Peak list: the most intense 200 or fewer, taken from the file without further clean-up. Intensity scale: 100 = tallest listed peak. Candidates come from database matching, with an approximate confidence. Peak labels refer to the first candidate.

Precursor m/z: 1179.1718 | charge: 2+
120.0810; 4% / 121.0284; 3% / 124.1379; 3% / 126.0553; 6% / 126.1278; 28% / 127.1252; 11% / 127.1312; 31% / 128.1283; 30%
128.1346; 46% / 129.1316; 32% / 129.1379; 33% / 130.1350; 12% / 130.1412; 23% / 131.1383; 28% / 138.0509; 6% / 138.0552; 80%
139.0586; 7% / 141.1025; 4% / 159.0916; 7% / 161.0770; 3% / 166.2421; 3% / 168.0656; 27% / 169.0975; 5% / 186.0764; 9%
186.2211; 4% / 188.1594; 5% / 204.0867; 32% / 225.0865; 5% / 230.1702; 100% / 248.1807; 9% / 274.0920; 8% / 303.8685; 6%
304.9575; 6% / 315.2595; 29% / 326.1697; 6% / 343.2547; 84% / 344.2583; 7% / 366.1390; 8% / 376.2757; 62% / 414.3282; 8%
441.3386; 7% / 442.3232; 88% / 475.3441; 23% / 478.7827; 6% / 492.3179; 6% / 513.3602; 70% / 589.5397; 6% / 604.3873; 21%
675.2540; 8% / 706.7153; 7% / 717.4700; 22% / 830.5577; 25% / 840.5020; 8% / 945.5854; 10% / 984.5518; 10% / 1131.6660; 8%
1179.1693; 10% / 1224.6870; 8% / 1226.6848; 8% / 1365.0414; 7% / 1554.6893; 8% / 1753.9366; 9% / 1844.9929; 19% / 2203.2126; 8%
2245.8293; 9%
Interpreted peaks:
376.2757  y_1 +K(tmt)
475.3441  y_2 +V
604.3873  y_3 +E
717.4700  y_4 +L
830.5577  y_5 +I
945.5854  y_6 +D
1131.6660  y_7 +W
1844.9929  y_14
343.2547  b_1 +(tmt)-L
442.3232  b_2 +V
513.3602  b_3 +A
840.5020  b_6 +PTE
984.5518  b_8 +GS
1226.6848  b_10 +LE
315.2595  a_1
414.3282  a_2
1179.1693  parent++
141.1025  internal-AP-CO
169.0975  internal-AP
159.0916  imm(W)
230.1702  intact tag
126.1278  tag reporter
127.1252  tag reporter
127.1312  tag reporter
128.1283  tag reporter
128.1346  tag reporter
129.1316  tag reporter
129.1379  tag reporter
130.1350  tag reporter
130.1412  tag reporter
131.1383  tag reporter
344.2583  b_1 13C
Best hit: (tmt)-LVAPTEGSLEWDILEVK(tmt), 0.99
Elemental formula: C103[13C]8H179N21[15N]2O32
Precursor error: -0.2 ppm
Explained intensity: 73%
Organism: Homo sapiens
Neutral mass: 2356.329 Da

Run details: Species sampled: Homo sapiens. Proteins were digested with trypsin. Acquired on Q Exactive with HCD.